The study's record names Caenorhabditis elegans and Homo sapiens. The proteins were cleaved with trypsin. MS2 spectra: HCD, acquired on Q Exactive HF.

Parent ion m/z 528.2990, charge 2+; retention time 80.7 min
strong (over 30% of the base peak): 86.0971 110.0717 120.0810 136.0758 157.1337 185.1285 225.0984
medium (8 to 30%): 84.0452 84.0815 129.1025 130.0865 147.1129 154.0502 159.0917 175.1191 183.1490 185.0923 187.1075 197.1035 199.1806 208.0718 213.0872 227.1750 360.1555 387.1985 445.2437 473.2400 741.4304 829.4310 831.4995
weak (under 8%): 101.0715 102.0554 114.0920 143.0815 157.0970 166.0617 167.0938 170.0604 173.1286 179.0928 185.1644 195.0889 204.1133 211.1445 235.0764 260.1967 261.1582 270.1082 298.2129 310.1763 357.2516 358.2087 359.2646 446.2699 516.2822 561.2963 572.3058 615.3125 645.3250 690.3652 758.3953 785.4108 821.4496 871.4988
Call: SHPDFIVLK
Assignment confidence: 95%
Other candidates: none found
PTMs: none; Elemental formula: C50H78N12O13; Precursor mass error: +2.2 ppm; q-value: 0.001; From protein: Lamin (CELE_F10C1.9, A0A078BPH9); Residues: 137-145; Species: Caenorhabditis elegans; Order not fixed by the main ion series: S1-H2, P3-I6
Annotation:
- 84.0815: imm(K-NH3)
- 86.0971: imm(L/I)
- 110.0717: imm(H)
- 120.0810: imm(F)
- 129.1025: y1-H2O+
- 130.0865: y1-NH3+
- 147.1129: y1+
- 197.1035: a2+
- 225.0984: b2+
- 260.1967: y2+
- 359.2646: y3+
- 360.1555: int(PDF)
- 473.2400: int(PDFI)
- 572.3058: int(PDFIV)
- 831.4995: y7+